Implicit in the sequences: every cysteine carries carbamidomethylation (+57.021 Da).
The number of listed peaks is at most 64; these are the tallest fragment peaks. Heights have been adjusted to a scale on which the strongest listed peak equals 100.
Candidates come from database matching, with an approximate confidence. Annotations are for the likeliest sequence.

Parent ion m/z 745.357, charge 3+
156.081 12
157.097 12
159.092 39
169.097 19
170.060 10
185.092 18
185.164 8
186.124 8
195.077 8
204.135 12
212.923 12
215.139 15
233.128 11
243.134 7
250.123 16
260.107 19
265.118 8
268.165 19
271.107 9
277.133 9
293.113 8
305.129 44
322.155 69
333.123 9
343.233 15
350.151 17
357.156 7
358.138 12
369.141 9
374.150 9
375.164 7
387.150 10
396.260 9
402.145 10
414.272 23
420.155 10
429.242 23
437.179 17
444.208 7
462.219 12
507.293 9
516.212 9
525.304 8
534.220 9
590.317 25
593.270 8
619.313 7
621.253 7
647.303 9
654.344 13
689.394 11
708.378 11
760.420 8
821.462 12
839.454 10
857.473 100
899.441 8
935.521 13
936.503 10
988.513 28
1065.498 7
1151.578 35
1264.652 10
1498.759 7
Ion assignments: 157.097 [int. SP-CO] | 159.092 [imm. W] | 169.097 [int. PA] | 185.092 [int. SP] | 186.124 [y2-H2O+] | 204.135 [y2+] | 268.165 [int. PAV] | 322.155 [a2+] | 350.151 [b2+] | 387.150 [int. SPSN[Deamidated]] | 396.260 [int. PAVK] | 429.242 [y8++] | 437.179 [b3+] | 444.208 [y4-H2O+] | 462.219 [y4+] | 525.304 [int. PAVKE] | 534.220 [int. PSN[Deamidated]SF] | 590.317 [y5+] | 647.303 [int. PSN[Deamidated]SFI] | 654.344 [int. PAVKEE] | 760.420 [y7+] | 839.454 [y8-H2O+] | 857.473 [y8+] | 899.441 [y16++] | 988.513 [y9+] | 1151.578 [y10+] | 1264.652 [y11+] | 1498.759 [y13+]
Sequence: WYSPSN[Deamidated]SFIYMPAVKEEGK
Conf.: probable
Also possible: WYSPSNSFIYMPAVKEEGK via the M+1 peak - outside chance
Formula: C104H148N22O31S | Share of listed intensity explained: 58% | Bond coverage: 11 of 18 | Source protein: Alpha-2-macroglobulin (DPMN_107739, A0A9D4K7I7) | Protein positions: 486-504 | Taxon: Dreissena polymorpha | Observed mass: 2233.049 Da

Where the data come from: The biological material was derived from Dreissena polymorpha. The proteins had been digested by trypsin. Instrument used: Q Exactive HF.